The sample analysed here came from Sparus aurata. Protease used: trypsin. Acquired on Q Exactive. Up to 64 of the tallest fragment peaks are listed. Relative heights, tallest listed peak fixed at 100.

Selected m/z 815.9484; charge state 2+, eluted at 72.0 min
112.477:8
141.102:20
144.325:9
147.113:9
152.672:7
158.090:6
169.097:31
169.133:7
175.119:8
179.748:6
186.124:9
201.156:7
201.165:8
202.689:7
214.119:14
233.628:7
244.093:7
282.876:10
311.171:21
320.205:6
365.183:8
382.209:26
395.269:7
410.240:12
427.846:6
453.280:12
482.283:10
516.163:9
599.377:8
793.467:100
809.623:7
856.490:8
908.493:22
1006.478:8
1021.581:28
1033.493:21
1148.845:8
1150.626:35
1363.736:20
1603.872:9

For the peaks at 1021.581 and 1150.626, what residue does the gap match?
A residue mass of 129.043, that of glutamate (E), matches the observed gap of 129.045.

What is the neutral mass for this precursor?
Applying (m/z − 1.00728) × 2 yields 1629.882 Da.

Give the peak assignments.
ion	m/z
y1+ +R	175.119
y4+ +HGI	482.283
y7+ +PTI	793.467
y8+ +D	908.493
y9+ +I	1021.581
y10+ +E	1150.626
y12+ +NV	1363.736
b2+ +AP	169.097
b4+ +VN	382.209
y1-NH3+	158.090
b4-NH3+	365.183
a2+	141.102
internal-VN-CO	186.124
internal-VN	214.119
internal-PVN	311.171
internal-PVNV	410.240

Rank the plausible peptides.
1. APVNVEIDPTIHGIR | 99%

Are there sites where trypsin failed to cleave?
Count: 0.